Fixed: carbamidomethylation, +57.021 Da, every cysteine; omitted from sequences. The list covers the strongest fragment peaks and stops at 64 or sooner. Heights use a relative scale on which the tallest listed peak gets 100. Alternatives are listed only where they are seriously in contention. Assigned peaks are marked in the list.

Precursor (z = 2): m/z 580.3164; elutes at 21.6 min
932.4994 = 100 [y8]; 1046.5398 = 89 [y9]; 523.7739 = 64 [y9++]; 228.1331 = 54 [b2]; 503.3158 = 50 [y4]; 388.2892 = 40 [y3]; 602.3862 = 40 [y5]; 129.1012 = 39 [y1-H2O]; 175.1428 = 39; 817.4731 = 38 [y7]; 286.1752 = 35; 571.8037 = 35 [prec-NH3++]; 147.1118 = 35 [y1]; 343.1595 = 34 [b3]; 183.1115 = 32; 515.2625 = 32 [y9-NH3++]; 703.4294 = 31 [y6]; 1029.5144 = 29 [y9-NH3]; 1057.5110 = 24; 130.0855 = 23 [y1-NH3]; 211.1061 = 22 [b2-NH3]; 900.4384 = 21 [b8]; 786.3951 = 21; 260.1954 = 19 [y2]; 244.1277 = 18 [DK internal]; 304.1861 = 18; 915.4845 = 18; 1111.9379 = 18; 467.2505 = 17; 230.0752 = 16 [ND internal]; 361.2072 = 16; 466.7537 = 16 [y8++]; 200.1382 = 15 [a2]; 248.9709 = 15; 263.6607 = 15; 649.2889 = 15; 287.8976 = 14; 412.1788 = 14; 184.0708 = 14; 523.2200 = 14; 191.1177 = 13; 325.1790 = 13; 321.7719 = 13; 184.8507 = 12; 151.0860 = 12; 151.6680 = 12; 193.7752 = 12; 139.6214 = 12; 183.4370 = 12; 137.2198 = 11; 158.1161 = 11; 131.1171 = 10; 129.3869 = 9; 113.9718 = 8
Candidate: INDNTVDKIK
Confidence in the match: near certain, 99%
Mods: none
Precursor error: -5.3 ppm
Matched intensity: 63%
Bonds covered: 9 of 9
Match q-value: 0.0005
Protein: Leucine dehydrogenase (Fjoh_2201, A5FHT8)
Position in protein: 282-291
Taxon: Flavobacterium johnsoniae
Observed mass: 1158.618 Da
Specificity: one end was not made by the enzyme
Residues the ladder does not order: none

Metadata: This sample is of Flavobacterium johnsoniae UW101 origin. Experimental condition: strain: UW101; material: soluble fraction; extract: SDS-PAGE gel bands, trypsin digest. Proteins were subjected to digestion with trypsin. Instrument = Orbitrap Fusion Lumos.